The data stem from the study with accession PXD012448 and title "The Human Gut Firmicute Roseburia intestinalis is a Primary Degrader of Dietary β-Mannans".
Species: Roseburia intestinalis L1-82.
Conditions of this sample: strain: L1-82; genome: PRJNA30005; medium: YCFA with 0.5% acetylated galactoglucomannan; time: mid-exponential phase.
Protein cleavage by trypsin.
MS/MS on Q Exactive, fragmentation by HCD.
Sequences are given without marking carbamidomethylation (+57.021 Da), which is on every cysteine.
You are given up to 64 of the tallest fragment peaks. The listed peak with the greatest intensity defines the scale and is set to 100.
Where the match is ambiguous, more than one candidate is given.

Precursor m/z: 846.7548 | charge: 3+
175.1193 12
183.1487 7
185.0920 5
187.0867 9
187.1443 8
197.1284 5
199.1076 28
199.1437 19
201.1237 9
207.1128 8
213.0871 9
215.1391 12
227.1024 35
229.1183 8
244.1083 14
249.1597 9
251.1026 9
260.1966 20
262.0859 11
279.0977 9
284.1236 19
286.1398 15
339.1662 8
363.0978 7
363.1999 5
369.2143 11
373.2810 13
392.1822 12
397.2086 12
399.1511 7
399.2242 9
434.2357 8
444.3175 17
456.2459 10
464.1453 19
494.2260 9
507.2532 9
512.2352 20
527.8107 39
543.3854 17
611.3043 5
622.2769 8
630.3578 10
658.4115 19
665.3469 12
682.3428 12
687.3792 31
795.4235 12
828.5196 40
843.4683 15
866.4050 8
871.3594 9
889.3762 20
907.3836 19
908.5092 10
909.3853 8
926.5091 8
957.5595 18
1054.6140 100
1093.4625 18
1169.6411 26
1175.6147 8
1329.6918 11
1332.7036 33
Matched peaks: 260.20 y2; 373.28 y3; 187.14 y3^2; 444.32 y4; 543.39 y5; 658.41 y6; 828.52 y8; 957.56 y9; 1054.61 y10; 527.81 y10^2; 1169.64 y11; 1332.70 y12; 199.14 b2; 907.38 b9; 1093.46 b10; 889.38 b9-H2O; 185.09 int. DP-CO; 199.11 int. PE-CO; 201.12 int. VT; 213.09 int. DP; 227.10 int. PE; 229.12 int. ID; 244.11 int. GW; 251.10 int. YD-CO; 262.09 int. TC; 279.10 int. YD; 284.12 int. PEG; 286.14 int. GID; 363.10 int. CSD; 392.18 int. IYD; 397.21 int. PEGI; 399.15 int. DPEG; 399.22 int. IDVA; 464.15 int. TCSD; 512.24 int. PEGID; 611.30 int. PEGIDV
Best candidate: VVTCSDSTGWIYDPEGIDVALLK (prob. 0.99)
Mods: only the fixed ones
Formula: C113H176N26O38S
Mass error: +2.6 ppm
Intensity explained: 71%
Bond coverage: 13 of 22
From protein: Glutamate dehydrogenase (gdh, C7G5J4)
Precursor neutral mass: 2537.243 Da
Order taken from the database: T3-G9, G16-I17, L22-K23